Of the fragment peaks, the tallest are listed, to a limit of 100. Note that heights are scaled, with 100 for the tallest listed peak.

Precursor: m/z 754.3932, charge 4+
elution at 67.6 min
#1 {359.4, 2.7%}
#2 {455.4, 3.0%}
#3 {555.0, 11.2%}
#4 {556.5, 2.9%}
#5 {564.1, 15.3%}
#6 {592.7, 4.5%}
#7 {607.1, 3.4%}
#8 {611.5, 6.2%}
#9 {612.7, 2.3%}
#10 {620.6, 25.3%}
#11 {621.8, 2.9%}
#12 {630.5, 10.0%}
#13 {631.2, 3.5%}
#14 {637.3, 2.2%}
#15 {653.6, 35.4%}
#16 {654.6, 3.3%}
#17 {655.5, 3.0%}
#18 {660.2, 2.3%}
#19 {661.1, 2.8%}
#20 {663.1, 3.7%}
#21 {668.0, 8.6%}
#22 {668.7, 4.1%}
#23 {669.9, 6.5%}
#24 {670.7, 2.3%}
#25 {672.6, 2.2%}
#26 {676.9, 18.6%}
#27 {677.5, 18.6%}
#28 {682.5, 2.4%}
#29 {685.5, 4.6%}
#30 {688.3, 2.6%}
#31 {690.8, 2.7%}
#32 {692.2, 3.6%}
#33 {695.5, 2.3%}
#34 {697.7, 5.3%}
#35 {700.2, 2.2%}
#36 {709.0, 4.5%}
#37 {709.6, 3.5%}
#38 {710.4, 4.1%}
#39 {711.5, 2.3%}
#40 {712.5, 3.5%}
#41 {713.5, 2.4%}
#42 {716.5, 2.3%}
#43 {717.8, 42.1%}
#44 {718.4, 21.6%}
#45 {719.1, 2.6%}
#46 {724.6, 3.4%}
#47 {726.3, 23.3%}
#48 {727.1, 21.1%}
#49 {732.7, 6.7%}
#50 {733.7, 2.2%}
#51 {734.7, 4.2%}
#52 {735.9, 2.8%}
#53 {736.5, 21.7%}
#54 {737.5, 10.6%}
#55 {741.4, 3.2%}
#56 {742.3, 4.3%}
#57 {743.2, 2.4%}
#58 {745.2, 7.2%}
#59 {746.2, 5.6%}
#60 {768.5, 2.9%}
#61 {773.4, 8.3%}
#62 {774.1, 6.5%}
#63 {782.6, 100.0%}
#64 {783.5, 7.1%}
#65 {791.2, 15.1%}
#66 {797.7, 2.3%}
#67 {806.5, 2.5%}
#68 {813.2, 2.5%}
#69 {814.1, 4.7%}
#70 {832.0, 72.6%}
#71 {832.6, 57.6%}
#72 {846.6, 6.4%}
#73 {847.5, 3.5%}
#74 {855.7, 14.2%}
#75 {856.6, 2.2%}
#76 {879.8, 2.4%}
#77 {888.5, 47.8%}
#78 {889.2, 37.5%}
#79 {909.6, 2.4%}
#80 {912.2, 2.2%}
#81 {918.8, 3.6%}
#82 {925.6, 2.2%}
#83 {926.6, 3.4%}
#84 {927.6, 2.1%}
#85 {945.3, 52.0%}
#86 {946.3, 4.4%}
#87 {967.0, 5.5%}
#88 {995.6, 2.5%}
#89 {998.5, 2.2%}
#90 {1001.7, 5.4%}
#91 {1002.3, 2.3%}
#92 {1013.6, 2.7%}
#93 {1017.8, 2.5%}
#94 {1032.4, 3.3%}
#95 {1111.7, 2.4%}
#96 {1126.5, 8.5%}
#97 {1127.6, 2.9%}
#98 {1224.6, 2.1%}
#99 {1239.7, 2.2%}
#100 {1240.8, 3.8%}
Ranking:
1) IKETPDLESIILVEEPSEEM(+15.99)KELAQK - 90%
Modifications: oxidation on M20 | Elemental formula: C131H220N30O48S | Calculated monoisotopic mass: 3013.5417 Da | Bonds covered: 9 of 25 | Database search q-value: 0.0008 | Protein: Long-chain-fatty-acid--CoA ligase (CGI_10007209, K1PUL2) | Position in protein: 306-331 | Precursor neutral mass: 3013.544 Da | Residues the ladder does not order: I1-E8, P16-M20, K21-K26
Annotated peaks: {"555.0": "y14+++ or b10-H2O++", "564.1": "b10++", "620.6": "b11++", "630.5": "y16+++", "653.6": "y11++", "668.0": "y17+++ or b12-H2O++", "676.9": "b12++", "716.5": "y6+", "717.8": "y12++ or b13-H2O++", "726.3": "b13++", "773.4": "y13-H2O++", "782.6": "y13++", "791.2": "b14++", "832.0": "y14++", "855.7": "b15++", "888.5": "y15++", "926.6": "b8+", "927.6": "b8+ M+1", "945.3": "y16++", "1013.6": "b9+", "1126.5": "b10+", "1127.6": "b10+ M+1", "1239.7": "b11+"}

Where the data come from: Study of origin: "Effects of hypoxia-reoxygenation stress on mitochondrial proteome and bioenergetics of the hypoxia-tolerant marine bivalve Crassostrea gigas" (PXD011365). In terms of species, the sample is from Magallana gigas. Experimental condition: material: gill mitochondria. The protease here was trypsin. Ion dissociation was performed by CID. Low-resolution MS/MS; allow 0.5 m/z on fragment masses.